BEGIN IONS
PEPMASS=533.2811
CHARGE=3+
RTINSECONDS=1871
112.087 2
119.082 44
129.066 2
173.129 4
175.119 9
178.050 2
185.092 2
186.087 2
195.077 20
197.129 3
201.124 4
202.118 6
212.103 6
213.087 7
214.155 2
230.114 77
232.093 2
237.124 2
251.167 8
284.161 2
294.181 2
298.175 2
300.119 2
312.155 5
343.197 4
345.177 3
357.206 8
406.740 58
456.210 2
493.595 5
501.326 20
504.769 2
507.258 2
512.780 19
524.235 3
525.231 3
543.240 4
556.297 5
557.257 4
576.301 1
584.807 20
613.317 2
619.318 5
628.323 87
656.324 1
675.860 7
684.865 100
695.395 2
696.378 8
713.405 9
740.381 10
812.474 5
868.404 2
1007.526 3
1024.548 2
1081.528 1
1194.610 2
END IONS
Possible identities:
* TQISGSPDVPDLGRR [high]
Modifications: none; Error: -0.3 ppm; Share of listed intensity explained: 83%; From protein: Cytochrome b6-f complex iron-sulfur subunit 2 (petC2, P26290); Residues: 2-16; Precursor neutral mass: 1596.821 Da; Residues whose order the peaks leave open: T1-Q2, P7-D8, P10-D11, L12-R14
Fragment ions: y13^2+ at 684.865; y12^2+ at 628.323; b2 at 230.114; y7^2+ at 406.740; y11^2+ at 584.807; y4 at 501.326; y9^2+ at 512.780; y14-NH3^2+ at 740.381; y1 at 175.119; y6 at 713.405; y6^2+ at 357.206; y4^2+ at 251.167; y6-NH3 at 696.378; b2-NH3 at 213.087; y13-H2O^2+ at 675.860; b2-H2O at 212.103; a2 at 202.118; y7 at 812.474; y10^2+ at 556.297; y12-H2O^2+ at 619.318; int. PDV at 312.155; int. IS at 201.124; b6-NH3 at 557.257; int. IS-CO at 173.129; b3 at 343.197; y9-NH3 at 1007.526; int. VP at 197.129; int. ISGS at 345.177; int. PDVPD at 524.235; b9-NH3 at 868.404; int. SGS at 232.093; y6-H2O at 695.395; int. SPD at 300.119; y9 at 1024.548; int. SP at 185.092; imm R-NH3 at 112.087

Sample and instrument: Organism: Synechocystis sp. PCC 6803 substr. GT-I. Sample conditions: strain: PCC 6803 substrain GT-I; material: cells; medium: BG-11; setting: turbidostat photobioreactor, artificial day-night light regime, 7% CO2. Proteins were digested with trypsin. The instrument was Q Exactive HF, and the fragmentation method was HCD.